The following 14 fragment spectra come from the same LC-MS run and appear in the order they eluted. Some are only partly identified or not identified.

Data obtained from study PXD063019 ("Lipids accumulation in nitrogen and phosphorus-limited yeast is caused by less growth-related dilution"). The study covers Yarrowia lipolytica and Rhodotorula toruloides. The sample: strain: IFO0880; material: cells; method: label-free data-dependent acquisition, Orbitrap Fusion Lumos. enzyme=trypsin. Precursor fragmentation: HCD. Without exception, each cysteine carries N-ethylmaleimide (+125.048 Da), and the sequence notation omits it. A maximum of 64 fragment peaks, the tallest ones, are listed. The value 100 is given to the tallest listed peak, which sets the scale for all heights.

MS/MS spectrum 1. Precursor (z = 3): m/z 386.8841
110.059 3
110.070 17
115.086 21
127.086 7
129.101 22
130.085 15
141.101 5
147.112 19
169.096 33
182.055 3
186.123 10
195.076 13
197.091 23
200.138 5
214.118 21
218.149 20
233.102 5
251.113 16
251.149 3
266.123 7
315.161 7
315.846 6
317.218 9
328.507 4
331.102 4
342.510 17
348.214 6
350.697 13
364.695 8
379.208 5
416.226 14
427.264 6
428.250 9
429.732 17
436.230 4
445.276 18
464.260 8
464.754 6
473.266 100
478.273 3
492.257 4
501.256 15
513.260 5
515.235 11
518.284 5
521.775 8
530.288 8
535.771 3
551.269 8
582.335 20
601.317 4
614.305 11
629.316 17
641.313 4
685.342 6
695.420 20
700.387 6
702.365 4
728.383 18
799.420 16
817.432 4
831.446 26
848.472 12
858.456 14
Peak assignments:
473.266  y8++
831.446  y7-NH3
197.091  b2-NH3
129.101  y1-H2O
214.118  b2
695.420  y6
218.149  y2
582.335  y5
147.112  y1
445.276  y4
728.383  int(PH[+15.9949]IHQV)
110.070  imm. H
629.316  int(PH[+15.9949]IHQ)
251.113  int(PH[+15.9949])
130.085  y1-NH3
501.256  int(PH[+15.9949]IH)
416.226  y7-NH3++
848.472  y7
186.123  a2
317.218  y3
428.250  y4-NH3
530.288  y9++
521.775  y9-NH3++
266.123  int(HQ)
348.214  y6++
464.754  y8-NH3++
427.264  y4-H2O
315.846  y8+++
379.208  int(IHQ)
200.138  y2-H2O
436.230  int(HQVA)
478.273  int(IHQV)
251.149  int(IH)
Best match: VNPH[+15.9949]IHQVAK - 0.90
Intensity explained: 65%

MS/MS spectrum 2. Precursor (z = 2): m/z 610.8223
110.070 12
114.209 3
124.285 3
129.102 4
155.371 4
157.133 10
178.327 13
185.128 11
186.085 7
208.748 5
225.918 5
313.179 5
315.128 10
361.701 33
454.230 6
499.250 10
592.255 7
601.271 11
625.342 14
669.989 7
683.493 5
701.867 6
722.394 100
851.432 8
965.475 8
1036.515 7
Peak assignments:
722.394  y7
361.701  y7++
625.342  y6
185.128  b2
157.133  a2
499.250  b5
315.128  int(ANE)
965.475  y9
851.432  y8
186.085  int(AN)
1036.515  y10
313.179  y6++
Best match: ALANEPPPQAGR - 0.90
Intensity explained: 72%

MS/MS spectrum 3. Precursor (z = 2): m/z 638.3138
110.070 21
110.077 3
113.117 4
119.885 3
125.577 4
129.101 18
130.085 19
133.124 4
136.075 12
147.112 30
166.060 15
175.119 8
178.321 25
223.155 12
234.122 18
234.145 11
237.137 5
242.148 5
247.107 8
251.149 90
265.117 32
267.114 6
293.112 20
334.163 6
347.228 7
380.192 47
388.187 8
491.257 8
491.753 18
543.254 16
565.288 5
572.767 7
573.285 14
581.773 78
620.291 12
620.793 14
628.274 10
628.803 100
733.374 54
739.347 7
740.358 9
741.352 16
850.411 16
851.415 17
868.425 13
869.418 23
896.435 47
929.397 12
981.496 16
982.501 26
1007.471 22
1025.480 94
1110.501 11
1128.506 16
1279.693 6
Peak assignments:
1025.480  y9
251.149  b2
581.773  y10++
733.374  y7
896.435  y8
380.192  b3
265.117  int(EY-CO)
147.112  y1
1007.471  y9-H2O
110.070  imm. H
293.112  int(EY)
130.085  y1-NH3
129.101  y1-H2O
543.254  b4
136.075  imm. Y
929.397  b8
223.155  a2
234.145  y2
347.228  y3
572.767  y10-H2O++
Best match: LHEYPSSDLSK - 0.99
Intensity explained: 58%

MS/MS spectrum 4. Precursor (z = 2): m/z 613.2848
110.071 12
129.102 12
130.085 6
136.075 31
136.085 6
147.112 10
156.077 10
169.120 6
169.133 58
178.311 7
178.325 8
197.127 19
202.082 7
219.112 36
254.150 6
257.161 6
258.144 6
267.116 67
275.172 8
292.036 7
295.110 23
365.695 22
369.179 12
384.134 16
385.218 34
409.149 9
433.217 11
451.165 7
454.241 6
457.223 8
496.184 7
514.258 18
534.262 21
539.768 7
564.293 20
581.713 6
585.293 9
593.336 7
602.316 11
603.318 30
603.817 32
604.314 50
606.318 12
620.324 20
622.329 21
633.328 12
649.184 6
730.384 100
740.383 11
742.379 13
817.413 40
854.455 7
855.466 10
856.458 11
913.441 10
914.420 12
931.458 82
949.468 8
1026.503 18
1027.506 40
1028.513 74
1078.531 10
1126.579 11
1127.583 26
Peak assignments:
730.384  y7
931.458  y9
267.116  a2
817.413  y8
136.075  imm. Y
295.110  b2
365.695  y7++
534.262  y5
914.420  y9-NH3
633.328  y6
433.217  y4
913.441  y9-H2O
409.149  b3
457.223  y9-H2O++
496.184  b4
Best match: YMNSPVTSNGR - 0.99
Intensity explained: 36%

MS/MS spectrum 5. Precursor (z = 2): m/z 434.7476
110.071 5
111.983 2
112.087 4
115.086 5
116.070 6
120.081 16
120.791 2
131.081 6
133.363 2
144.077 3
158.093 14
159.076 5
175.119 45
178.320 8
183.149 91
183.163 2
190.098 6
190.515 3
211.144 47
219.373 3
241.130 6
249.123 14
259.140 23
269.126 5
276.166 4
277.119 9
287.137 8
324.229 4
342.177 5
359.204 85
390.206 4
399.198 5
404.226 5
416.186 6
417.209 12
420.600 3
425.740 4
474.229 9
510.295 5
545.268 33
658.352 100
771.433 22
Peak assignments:
658.352  y6
183.149  a2
359.204  y3
211.144  b2
175.119  y1
545.268  y5
771.433  y7
158.093  y1-NH3
474.229  y4
510.295  b5
342.177  y3-NH3
324.229  b3
425.740  prec-H2O++
112.087  imm. R-NH3
Best match: PIIADPSR - 0.99
Intensity explained: 72%

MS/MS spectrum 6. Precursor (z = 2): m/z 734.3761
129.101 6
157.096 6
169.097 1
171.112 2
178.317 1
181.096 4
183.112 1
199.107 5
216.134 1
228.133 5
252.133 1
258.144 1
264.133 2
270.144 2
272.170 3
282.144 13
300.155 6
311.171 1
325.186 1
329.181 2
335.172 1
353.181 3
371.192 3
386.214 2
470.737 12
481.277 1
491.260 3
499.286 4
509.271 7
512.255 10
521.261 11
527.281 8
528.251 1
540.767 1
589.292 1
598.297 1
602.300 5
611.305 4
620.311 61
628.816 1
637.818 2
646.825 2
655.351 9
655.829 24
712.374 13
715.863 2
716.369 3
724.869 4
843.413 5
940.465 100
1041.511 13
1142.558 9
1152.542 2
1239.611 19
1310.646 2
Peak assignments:
940.465  y9
620.311  y12++
655.829  y13++
1239.611  y12
282.144  int(PTT-H2O)
1041.511  y10
712.374  y7
470.737  y9++
521.261  y10++
512.255  y10-H2O++
655.351  y6
1142.558  y11
527.281  b6
509.271  b6-H2O
157.096  b2
300.155  int(PTT)
129.101  a2
843.413  y8
199.107  int(PT)
228.133  b3
181.096  int(PT-H2O)
611.305  y12-H2O++
499.286  a6
724.869  prec-H2O++
272.170  y2
371.192  int(APTT)
386.214  y3
646.825  y13-H2O++
171.112  int(VA)
1310.646  y13
270.144  int(APT)
252.133  int(APT-H2O)
528.251  int(PTTPM)
325.186  b4
169.097  int(AP)
Best match: GVAPTTPMGPATNPR isolated at M+1 - 0.99
Intensity explained: 91%

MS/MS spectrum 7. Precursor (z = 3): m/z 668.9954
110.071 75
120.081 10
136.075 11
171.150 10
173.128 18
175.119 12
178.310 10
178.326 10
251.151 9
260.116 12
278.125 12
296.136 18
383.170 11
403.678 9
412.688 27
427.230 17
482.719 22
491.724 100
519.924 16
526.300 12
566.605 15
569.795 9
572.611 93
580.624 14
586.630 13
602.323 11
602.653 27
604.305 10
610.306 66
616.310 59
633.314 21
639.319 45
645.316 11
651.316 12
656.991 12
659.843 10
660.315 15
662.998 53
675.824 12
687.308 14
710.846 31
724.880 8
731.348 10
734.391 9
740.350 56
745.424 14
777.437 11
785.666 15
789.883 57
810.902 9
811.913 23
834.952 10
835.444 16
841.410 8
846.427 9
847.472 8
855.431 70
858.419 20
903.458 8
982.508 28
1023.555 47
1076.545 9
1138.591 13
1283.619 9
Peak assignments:
491.724  b10++
110.071  imm. H
855.431  y17++
616.310  y18+++
789.883  b16++
740.350  b15++
662.998  prec-H2O+++
1023.555  y10
811.913  y16++
482.719  b10-H2O++
858.419  b17++
296.136  b3
427.230  y4
1138.591  y11
675.824  b14++
526.300  y5
278.125  b3-H2O
383.170  b4
645.316  y19+++
731.348  b15-H2O++
569.795  y11++
846.427  y17-H2O++
251.151  int(HL)
724.880  y14++
Best match: ASHSSSGRPDPLGTEVHLSA - 0.90
Intensity explained: 51%

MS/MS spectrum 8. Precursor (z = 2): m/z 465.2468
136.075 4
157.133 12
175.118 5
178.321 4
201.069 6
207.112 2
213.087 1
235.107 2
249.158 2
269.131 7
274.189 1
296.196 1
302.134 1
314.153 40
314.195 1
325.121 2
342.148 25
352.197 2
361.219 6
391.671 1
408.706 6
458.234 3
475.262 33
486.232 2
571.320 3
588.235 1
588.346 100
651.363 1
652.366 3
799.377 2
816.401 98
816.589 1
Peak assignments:
588.346  y5
816.401  y6
314.153  a2
475.262  y4
342.148  b2
408.706  y6++
361.219  y3
175.118  y1
571.320  y5-NH3
458.234  y4-NH3
799.377  y6-NH3
274.189  y2
Best match: ICINSVR - 0.99
Intensity explained: 85%

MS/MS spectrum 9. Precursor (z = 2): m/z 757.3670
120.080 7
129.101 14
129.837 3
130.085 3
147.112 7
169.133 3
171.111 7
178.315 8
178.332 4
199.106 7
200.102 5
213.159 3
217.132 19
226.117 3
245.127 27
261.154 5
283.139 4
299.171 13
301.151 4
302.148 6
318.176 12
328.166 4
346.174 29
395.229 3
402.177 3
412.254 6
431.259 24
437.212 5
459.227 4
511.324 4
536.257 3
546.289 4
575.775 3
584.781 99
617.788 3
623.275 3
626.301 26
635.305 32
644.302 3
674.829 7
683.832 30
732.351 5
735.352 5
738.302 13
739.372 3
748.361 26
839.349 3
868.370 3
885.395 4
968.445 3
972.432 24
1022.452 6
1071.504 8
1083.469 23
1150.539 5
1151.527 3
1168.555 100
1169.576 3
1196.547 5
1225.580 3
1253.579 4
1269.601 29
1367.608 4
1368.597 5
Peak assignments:
1168.555  y11
584.781  y11++
635.305  y12++
683.832  y13++
346.174  b3
1269.601  y12
245.127  b2
626.301  y12-H2O++
748.361  prec-H2O++
972.432  y9
431.259  y4
1083.469  b10
217.132  a2
129.101  y1-H2O
318.176  y3
1071.504  y10
199.106  int(PT)
147.112  y1
120.080  imm. F
674.829  y13-H2O++
171.111  int(LG)
1196.547  b11
261.154  y2
1150.539  y11-H2O
732.351  y7
437.212  int(PVSH[+15.9949])
1253.579  b12
1367.608  b13
546.289  y5
885.395  y8
301.151  y3-NH3
328.166  b3-H2O
623.275  int(PVSH[+15.9949]GE)
868.370  y8-NH3
575.775  y11-H2O++
1225.580  a12
968.445  b9
1151.527  y11-NH3
130.085  y1-NH3
536.257  y10++
395.229  int(PTPV)
Best match: FPTPVSH[+15.9949]GEDLGNK - 0.90
Intensity explained: 85%

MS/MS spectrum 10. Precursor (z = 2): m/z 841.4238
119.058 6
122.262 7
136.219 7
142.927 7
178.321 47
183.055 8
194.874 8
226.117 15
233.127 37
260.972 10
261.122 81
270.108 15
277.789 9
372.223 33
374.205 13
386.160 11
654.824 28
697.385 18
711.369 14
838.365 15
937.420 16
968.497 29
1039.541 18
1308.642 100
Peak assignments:
1308.642  y13
261.122  b2
233.127  a2
372.223  y3
968.497  y9
654.824  y13++
697.385  y6
1039.541  y10
270.108  int(PGD)
226.117  int(PQ)
711.369  y14++
374.205  b3
Best match: PYLPGDAPSSPEVPQK - 0.90
Intensity explained: 73%

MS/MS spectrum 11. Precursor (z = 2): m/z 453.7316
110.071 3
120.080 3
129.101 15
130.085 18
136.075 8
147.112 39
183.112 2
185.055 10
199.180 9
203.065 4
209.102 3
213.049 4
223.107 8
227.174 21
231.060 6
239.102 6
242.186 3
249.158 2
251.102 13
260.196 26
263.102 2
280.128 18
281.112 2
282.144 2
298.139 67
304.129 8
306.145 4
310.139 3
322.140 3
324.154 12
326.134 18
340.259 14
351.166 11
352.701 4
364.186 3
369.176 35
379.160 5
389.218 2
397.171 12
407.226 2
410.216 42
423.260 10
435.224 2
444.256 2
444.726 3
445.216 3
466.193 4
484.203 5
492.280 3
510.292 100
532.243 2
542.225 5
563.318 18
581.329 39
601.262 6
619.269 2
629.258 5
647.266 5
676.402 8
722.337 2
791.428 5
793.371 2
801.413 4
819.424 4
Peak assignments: -
Best match: none found

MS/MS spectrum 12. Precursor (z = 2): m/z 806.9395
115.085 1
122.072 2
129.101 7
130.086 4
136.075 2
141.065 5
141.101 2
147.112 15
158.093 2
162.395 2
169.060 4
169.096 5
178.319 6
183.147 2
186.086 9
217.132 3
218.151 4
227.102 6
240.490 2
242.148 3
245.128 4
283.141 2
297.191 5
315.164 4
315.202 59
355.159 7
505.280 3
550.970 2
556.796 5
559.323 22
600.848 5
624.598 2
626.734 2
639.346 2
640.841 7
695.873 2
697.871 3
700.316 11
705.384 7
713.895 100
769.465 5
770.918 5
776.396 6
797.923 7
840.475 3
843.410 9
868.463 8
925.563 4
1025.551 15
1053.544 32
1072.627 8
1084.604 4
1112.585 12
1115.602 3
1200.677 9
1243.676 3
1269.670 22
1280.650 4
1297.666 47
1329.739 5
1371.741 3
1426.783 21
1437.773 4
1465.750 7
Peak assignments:
713.895  y12++
315.202  y3
1297.666  b11
1053.544  b9
559.323  y5
1269.670  a11
1426.783  y12
1025.551  a9
147.112  y1
1200.677  y10
186.086  b2
843.410  b7
1072.627  y9
797.923  prec-NH3++
129.101  y1-H2O
355.159  int(PEQ)
1465.750  b13
705.384  y12-NH3++
227.102  int(PE)
297.191  y3-H2O
769.465  y7
1329.739  y11
770.918  y13++
169.096  int(PA)
600.848  y10++
169.060  b2-NH3
1280.650  b11-NH3
245.128  int(PF)
925.563  y8
218.151  y2
130.086  y1-NH3
217.132  int(PF-CO)
697.871  b12++
158.093  a2
283.141  b3
141.101  int(PA-CO)
Best match: ANPEQFRPIPFPAK isolated at M+1 - 0.99
Intensity explained: 81%

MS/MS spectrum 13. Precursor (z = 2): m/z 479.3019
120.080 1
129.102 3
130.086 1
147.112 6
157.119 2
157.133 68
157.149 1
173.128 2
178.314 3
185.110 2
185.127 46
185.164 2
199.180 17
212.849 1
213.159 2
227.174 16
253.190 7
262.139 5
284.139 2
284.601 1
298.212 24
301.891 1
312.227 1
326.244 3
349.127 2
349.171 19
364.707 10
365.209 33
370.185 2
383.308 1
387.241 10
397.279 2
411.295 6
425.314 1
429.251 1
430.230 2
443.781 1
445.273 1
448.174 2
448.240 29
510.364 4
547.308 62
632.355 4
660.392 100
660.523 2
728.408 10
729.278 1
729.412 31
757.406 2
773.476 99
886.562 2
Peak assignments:
660.392  y6
773.476  y7
157.133  a2
547.308  y5
185.127  b2
448.240  y4
298.212  b3
349.171  y3
199.180  int(LI-CO)
227.174  int(LI)
387.241  y7++
147.112  y1
411.295  b4
262.139  y2
510.364  b5
326.244  int(ILV)
129.102  y1-H2O
886.562  y8
213.159  int(LV)
185.164  int(LV-CO)
430.230  y4-H2O
443.781  y8++
130.086  y1-NH3
312.227  int(LVV)
425.314  int(ILVV)
Best match: ALILVVSDK - 0.99
Intensity explained: 81%

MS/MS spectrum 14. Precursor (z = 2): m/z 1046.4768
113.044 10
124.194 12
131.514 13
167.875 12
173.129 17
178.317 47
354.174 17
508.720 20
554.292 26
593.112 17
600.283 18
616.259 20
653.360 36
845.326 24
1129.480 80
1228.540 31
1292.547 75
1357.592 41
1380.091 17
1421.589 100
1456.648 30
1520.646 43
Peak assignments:
1421.589  y11
1129.480  y9
1292.547  y10
1520.646  y12
1357.592  y11-CH4SO
653.360  b8-H2O
1228.540  y10-CH4SO
1456.648  y12-CH4SO
554.292  b7-H2O
845.326  y6
616.259  y4
354.174  b5-H2O
173.129  a2
Best match: TVGGGSLVEYGNLNDYMM[+15.9949]R - 0.45 / TVGGGSLVEYGNLNDYM[+15.9949]MR - 0.40